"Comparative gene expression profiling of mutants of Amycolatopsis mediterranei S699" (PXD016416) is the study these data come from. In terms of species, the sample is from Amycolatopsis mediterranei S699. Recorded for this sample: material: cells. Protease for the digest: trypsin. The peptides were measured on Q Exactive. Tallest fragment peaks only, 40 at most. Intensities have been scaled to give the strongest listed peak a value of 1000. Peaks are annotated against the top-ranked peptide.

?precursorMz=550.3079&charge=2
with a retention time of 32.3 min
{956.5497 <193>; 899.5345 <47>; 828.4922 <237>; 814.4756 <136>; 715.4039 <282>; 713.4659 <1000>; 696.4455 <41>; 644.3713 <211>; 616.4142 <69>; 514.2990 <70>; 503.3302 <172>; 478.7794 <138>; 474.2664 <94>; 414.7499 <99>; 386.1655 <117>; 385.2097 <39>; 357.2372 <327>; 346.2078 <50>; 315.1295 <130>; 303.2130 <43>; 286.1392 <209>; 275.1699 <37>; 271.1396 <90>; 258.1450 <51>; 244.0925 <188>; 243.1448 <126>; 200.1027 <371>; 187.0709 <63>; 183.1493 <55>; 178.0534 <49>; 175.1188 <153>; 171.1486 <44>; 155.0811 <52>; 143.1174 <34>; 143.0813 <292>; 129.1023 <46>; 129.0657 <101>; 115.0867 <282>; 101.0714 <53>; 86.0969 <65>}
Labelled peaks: int GAA 200.1027, y8 715.4039, y7 644.3713, b3 286.1392, y9 814.4756, y5 474.2664, int AAQ 271.1396, L/I immonium 86.0969, b2 187.0709, Q immonium 101.0714, a3 258.1450, y3 346.2078, y1-H2O 129.1023, b4 385.2097, y2 275.1699
Best candidate: ADVVAGLGAAQK (confident, 99%)
Theoretical neutral mass: 1098.6033 Da
Protein: Histidine N-alpha-methyltransferase (egtD, A0A9R0UA68)
Order not fixed by the main ion series: A1-D2, G6-L7, G8-A9, Q11-K12